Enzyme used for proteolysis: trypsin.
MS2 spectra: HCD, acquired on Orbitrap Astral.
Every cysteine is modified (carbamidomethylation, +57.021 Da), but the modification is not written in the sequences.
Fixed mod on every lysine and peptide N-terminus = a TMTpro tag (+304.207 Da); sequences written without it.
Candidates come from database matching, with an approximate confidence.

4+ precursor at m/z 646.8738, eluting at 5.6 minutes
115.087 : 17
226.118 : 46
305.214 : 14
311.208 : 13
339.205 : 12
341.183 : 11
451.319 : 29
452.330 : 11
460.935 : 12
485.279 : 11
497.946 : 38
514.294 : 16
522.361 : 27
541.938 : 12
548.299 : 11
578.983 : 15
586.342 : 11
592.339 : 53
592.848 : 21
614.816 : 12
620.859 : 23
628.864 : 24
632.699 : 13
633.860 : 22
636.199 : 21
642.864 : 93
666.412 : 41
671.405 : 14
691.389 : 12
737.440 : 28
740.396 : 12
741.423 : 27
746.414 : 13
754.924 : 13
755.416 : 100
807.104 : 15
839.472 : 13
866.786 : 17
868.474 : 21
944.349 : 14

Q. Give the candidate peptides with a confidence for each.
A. RPLSGPDVGTPQPAGLASGAK
P(correct): 0.99
Other candidates: n/a

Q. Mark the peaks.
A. 226.118 = int PQ; 305.214 = whole tag; 451.319 = y1; 514.294 = b7++; 522.361 = y2; 592.339 = b9++; 633.860 = b10-H2O++; 642.864 = b10++; 666.412 = y4; 691.389 = b11++; 737.440 = y5; 746.414 = b12-H2O++; 755.416 = b12++; 839.472 = b14++

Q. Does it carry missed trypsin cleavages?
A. It has none.